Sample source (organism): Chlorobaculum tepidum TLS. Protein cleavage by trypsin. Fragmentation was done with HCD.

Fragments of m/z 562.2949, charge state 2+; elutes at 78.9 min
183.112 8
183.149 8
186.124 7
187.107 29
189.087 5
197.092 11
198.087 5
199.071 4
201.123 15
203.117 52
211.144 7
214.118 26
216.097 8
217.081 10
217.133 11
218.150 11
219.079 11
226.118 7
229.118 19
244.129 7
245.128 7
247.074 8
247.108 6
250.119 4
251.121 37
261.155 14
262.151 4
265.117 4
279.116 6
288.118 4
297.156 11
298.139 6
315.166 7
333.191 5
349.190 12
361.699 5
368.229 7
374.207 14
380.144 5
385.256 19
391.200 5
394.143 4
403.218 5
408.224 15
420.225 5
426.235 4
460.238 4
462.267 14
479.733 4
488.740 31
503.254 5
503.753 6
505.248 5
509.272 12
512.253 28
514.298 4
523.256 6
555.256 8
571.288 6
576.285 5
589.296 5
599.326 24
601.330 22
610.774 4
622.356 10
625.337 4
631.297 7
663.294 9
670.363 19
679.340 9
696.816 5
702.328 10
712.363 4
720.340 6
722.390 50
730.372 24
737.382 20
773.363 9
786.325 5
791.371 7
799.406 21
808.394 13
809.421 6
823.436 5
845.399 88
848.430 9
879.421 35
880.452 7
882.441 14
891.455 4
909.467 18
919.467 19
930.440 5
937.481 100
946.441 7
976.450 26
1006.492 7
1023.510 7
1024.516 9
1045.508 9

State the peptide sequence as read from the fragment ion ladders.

Neutral precursor mass: 1122.575 Da, from m/z 562.2949 at charge 2+.

The y series is read from the C-terminus and starts from water plus a proton (19.018):
y2 218.150: +199.132 = maybe A + K; order not shown
y3 349.190: +131.040 = M
y4 512.253: +163.063 = Y
y5 625.337: +113.084 = L/I
y6 722.390: +97.053 = P
y7 823.436: +101.046 = T
y8 880.452: +57.016 = G
y9 937.481: +57.029 = G
From the end of the y ladder to the whole peptide (MH+): 186.10 = maybe S + V; order not shown

b series read N-terminus first; origin at a proton (1.007):
b2 187.107: +186.100 = maybe S + V; order not shown
b3 244.129: +57.022 = G

Result: [186.100 Da]GGTPLYM[199.132 Da], incomplete where a mass is shown. L = Leu or Ile.

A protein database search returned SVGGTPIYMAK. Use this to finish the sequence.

The gap of 186.100 is SV, calculated 186.100.
The gap of 199.132 is AK, calculated 199.132.
Calculated mass 1122.574 Da; observed 1122.575 Da.

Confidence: almost certain
Peak identities: {"y9": 937.48, "y6": 722.39, "b2": 187.11, "y4": 512.25, "y9-H2O": 919.47, "y2-NH3": 201.12, "int(PIY)": 374.21, "y3": 349.19, "y2": 218.15, "int(GGT)": 216.10, "b3": 244.13, "b3-H2O": 226.12, "y8": 880.45, "int(PIYM)": 505.25, "int(PIYMA)": 576.29, "y6^2+": 361.70, "int(GGT-H2O)": 198.09, "y7-H2O^2+": 403.22, "y7": 823.44, "y5": 625.34, "y9-H2O^2+": 460.24}
Probably mixed in: VNTADLTFNK/2 at m/z 561.79, with b2 214.12, y2 261.16, b3 315.17, y3 408.22, y4 509.27, y5 622.36, y6 737.38, y8 909.47, y9 1023.51